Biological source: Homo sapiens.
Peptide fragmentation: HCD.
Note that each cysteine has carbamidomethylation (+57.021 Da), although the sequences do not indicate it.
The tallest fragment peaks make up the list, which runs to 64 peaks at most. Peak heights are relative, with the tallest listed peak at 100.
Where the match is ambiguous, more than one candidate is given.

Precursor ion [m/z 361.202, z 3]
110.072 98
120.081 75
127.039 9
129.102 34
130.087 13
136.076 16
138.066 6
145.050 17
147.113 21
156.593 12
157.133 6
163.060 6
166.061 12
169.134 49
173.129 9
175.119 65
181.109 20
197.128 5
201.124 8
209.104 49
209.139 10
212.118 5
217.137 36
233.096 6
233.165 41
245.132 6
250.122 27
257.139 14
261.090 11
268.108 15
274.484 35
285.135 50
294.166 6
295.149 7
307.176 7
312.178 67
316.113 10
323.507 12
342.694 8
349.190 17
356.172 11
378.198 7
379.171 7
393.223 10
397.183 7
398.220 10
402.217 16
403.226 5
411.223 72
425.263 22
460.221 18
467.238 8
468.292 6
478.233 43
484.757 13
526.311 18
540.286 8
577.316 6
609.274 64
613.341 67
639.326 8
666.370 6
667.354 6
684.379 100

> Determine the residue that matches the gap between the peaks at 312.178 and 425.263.
The peaks are 113.085 apart, matching leucine or isoleucine (L/I) with residue mass 113.084.

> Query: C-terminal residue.
R, that is, arginine.

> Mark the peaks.
110.072	immonium H
120.081	immonium F
156.593	y2^2
175.119	y1
181.109	int HA-28
209.104	int HA
233.165	a2
257.139	int FH-28
274.484	y7^3
285.135	int FH
294.166	y2-18
295.149	y2-17
307.176	y5^2
312.178	y2
323.507	y8^3
342.694	y6^2
356.172	int FHA
397.183	int HAST
398.220	b3
402.217	y7-18^2
411.223	y7^2
425.263	y3
484.757	y8^2
526.311	y4
613.341	y5
639.326	b6-18
666.370	y6-18
667.354	y6-17
684.379	y6

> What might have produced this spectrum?
LFHASTLHR, probability 0.99